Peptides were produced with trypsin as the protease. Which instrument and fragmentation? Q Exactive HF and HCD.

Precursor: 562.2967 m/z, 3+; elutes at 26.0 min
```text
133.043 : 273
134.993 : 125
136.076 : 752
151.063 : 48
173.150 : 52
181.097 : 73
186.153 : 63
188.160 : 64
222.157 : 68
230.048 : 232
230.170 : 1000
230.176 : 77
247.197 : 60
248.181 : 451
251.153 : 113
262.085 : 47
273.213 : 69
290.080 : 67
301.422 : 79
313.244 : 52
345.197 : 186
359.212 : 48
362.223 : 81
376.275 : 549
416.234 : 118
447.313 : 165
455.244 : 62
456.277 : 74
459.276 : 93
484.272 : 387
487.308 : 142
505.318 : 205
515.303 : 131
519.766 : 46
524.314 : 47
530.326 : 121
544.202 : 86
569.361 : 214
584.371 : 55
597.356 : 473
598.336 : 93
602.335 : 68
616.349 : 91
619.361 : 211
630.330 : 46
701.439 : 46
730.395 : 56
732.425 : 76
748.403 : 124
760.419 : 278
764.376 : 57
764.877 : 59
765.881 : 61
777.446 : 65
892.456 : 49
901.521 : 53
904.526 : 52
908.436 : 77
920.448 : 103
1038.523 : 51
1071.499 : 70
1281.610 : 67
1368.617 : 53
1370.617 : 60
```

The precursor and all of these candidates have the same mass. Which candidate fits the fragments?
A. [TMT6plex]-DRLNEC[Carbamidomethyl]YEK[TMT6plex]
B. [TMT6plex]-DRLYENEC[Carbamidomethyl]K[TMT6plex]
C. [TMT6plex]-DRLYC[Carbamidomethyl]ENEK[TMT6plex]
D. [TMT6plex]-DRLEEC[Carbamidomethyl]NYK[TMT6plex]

The answer is C, [TMT6plex]-DRLYC[Carbamidomethyl]ENEK[TMT6plex].

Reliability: 99%
Peaks accounted for:
  133.043 imm C(cam)
  136.076 imm Y
  230.170 tag ion
  251.153 b2^2
  262.085 internal C[Carbamidomethyl]E-CO
  290.080 internal C[Carbamidomethyl]E
  345.197 b1
  376.275 y1
  484.272 b2-NH3
  487.308 y2-H2O
  505.318 y2
  597.356 b3-NH3
  602.335 y3-NH3
  619.361 y3
  730.395 y4-H2O
  748.403 y4
  760.419 b4-NH3
  777.446 b4
  908.436 y5
  920.448 b5-NH3
  1071.499 y6